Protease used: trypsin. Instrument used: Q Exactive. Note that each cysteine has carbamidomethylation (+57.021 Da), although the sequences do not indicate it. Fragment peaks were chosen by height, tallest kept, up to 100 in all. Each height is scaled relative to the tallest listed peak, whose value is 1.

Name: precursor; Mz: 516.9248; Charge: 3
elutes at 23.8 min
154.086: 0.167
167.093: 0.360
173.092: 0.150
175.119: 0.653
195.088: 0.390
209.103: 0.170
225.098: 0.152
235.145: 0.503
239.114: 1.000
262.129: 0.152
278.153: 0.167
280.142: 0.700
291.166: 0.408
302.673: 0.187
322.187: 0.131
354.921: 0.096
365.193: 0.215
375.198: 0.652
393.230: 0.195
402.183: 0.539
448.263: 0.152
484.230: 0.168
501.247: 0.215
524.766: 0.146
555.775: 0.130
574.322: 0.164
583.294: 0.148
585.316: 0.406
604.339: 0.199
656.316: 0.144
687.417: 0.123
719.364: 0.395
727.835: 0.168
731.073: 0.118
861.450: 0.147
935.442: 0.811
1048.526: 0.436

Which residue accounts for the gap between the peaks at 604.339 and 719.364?
Observed 115.025, residue mass 115.027, matched to aspartate (D).

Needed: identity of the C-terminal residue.
R = arginine.

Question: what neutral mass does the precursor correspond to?
1547.753 Da; that is (m/z − 1.00728) times 3.

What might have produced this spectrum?
THYVISEDTKAER (confidence 99%)

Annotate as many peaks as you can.
  175.119 y1
  239.114 b2
  302.673 y5 2+
  375.198 y3
  501.247 b4
  524.766 y9 2+
  604.339 y5
  719.364 y6
  935.442 y8
  1048.526 y9

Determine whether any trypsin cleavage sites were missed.
1, namely after K10.

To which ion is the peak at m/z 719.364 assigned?
The ion y6 gives the peak at m/z 719.364; it corresponds to the last 6 residues (DTKAER), charge 1+.

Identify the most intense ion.
It is b2 at m/z 239.114: the first 2 residues (TH), charge 1+.

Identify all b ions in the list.
b2 and b4.